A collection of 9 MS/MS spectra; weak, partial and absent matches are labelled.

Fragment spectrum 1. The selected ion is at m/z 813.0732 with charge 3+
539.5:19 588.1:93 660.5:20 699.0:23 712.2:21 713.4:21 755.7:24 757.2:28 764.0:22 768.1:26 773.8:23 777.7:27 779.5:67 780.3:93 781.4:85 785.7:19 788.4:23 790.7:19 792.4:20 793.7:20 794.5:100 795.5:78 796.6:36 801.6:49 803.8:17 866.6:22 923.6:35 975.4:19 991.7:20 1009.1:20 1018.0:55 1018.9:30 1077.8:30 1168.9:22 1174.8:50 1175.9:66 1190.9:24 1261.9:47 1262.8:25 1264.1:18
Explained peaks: 660.5 y6 | 788.4 y7 | 1077.8 y10 | 539.5 y10^2+ | 1174.8 y11 | 588.1 y11^2+ | 866.6 y16^2+ | 991.7 y18^2+ | 1018.0 b18^2+
Suggested sequence: VPEEHLEDEIAPTTSKEEPSAK at M+1 - 0.90
Modifications: none

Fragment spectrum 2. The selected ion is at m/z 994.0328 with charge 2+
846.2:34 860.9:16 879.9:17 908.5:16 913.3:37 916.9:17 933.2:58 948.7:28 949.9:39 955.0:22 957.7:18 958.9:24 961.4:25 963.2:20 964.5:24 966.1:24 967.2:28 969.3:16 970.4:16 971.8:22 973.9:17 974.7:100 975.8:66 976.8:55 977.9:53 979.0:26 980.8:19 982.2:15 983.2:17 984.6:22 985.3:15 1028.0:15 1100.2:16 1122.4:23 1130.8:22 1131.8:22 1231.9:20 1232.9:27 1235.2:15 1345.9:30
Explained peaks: 974.7 y8 | 1130.8 y10 | 1231.9 y11 | 957.7 y8-17 | 975.8 y8 iso1
Suggested sequence: ALQDTIITGVPTTIDYHK at M+1 - 0.40; other - 0.60

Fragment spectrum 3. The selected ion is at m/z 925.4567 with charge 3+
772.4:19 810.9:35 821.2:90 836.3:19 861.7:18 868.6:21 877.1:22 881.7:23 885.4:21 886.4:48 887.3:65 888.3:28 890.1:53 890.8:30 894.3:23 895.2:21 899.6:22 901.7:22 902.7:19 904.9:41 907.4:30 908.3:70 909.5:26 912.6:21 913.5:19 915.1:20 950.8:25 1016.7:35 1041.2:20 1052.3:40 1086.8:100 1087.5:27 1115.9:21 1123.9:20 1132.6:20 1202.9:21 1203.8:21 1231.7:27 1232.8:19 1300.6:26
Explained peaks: no ion series assigned
Suggested sequence: no peptide assigned

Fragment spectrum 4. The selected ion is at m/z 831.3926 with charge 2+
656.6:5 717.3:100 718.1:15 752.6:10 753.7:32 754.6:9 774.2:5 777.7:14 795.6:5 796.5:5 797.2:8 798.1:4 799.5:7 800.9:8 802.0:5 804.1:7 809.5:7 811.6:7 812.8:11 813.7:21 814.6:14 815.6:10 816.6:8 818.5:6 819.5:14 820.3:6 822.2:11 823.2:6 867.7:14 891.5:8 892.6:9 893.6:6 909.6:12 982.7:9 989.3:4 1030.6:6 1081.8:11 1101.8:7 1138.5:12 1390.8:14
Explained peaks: 656.6 y6 | 753.7 y7 | 867.7 y8 | 1030.6 y9 | 1101.8 y10 | 752.6 y14^2+ | 795.6 b8 | 909.6 b9 | 1390.8 b14 | 891.5 b9-18 | 892.6 b9-17 | 754.6 y7 iso1 | 893.6 b9-17 iso1
Suggested sequence: SATGDEAYNPN(deam)GLVPR - 0.80; other - 0.20

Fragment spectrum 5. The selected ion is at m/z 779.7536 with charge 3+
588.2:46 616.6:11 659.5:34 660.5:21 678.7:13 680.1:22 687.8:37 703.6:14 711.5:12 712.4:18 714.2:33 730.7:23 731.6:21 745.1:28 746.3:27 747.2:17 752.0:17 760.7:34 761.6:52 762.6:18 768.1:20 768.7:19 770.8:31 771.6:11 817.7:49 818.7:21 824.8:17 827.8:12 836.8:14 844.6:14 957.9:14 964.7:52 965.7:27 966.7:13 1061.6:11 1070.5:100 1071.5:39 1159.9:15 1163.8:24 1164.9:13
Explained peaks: 616.6 y6 | 703.6 y7 | 760.7 y8 | 817.7 y9 | 964.7 y10 | 588.2 y12^2+ | 680.1 y14^2+ | 730.7 y15^2+ | 836.8 y17^2+ | 1070.5 y21^2+ | 714.2 y21^3+ | 1163.8 b11 | 687.8 b13^2+ | 678.7 b13-18^2+ | 818.7 y9 iso1 | 965.7 y10 iso1 | 1164.9 b11 iso1
Suggested sequence: TPPELKPDTPSPIFGGSTGGLLR - 0.90
Modifications: none | Termini: one end was not made by the enzyme

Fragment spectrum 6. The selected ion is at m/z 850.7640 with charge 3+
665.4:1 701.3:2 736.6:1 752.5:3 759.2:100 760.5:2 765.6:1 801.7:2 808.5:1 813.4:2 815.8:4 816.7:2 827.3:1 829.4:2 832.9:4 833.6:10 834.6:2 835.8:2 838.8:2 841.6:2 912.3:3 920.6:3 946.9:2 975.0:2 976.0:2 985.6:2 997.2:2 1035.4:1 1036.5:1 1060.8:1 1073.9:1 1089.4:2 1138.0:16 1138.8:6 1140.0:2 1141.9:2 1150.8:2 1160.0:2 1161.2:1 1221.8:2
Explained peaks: 920.6 y8 | 701.3 b14^2+
Suggested sequence: KIYPGGAFDPLGLADDPDTFAELK - 0.90
Modifications: none | Termini: one end was not made by the enzyme

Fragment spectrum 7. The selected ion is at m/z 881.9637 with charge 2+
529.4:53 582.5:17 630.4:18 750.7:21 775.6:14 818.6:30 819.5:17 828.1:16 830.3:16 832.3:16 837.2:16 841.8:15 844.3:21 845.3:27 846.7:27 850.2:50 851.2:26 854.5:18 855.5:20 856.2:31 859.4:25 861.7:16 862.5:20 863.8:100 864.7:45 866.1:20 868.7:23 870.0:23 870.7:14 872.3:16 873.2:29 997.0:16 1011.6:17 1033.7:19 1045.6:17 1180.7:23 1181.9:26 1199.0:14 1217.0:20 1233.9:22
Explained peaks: 529.4 y4 | 630.4 y5 | 818.6 y7 | 1033.7 y9 | 1180.7 y10 | 775.6 y14^2+ | 832.3 y15^2+ | 582.5 b6 | 1045.6 b10 | 1233.9 b12 | 819.5 y7 iso1
Suggested sequence: VIQAGLFNTTSTPQER at M+1 - 0.99
Modifications: none

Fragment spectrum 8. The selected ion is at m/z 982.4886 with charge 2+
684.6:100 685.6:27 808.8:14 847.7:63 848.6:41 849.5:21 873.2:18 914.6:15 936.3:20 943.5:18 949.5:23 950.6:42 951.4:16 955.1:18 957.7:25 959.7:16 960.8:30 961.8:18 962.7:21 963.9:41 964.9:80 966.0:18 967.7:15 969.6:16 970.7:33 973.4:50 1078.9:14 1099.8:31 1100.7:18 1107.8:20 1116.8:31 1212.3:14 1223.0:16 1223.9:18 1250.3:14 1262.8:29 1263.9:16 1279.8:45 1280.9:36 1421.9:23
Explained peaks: 684.6 y6 | 847.7 y7 | 960.8 y8 | 1107.8 y9 | 1421.9 y12 | 1116.8 b10 | 1279.8 b11 | 1262.8 b11-17 | 973.4 precursor-18^2+ | 685.6 y6 iso1 | 848.6 y7 iso1 | 961.8 y8 iso1 | 1263.9 b11-17 iso1 | 1280.9 b11 iso1
Suggested sequence: QGDIQAQDFLYPNQTPK at M+1 - 0.60; other - 0.40

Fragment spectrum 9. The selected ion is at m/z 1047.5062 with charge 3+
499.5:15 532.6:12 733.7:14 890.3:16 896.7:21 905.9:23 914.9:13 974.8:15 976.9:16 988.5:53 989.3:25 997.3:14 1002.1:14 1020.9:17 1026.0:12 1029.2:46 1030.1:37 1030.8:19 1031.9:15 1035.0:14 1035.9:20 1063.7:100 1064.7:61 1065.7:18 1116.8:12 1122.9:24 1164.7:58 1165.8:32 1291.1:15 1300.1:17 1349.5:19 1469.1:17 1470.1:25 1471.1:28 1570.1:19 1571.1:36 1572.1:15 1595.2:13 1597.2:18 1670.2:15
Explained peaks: 976.9 y19^2+ | 1122.9 y21^2+ | 1471.1 y27^2+ | 896.7 b8 | 1597.2 b14 | 914.9 b17^2+ | 988.5 b18^2+ | 905.9 b17-18^2+
Suggested sequence: AQEIVELLYETAHVSSGFTPDN(deam)ASEFGAR at M+1 - 0.60; AQEIVELLYETAHVSSGFTPDNASEFGAR at M+2 - 0.20; other - 0.20
Deamidation and a 13C precursor both add about 1 Da.

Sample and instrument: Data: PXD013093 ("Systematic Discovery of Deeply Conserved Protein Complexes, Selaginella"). Material from Selaginella moellendorffii was analysed. Enzyme used for proteolysis: trypsin. Instrument of acquisition: Orbitrap Fusion Lumos. MS2 resolution: low (0.5 m/z tolerance).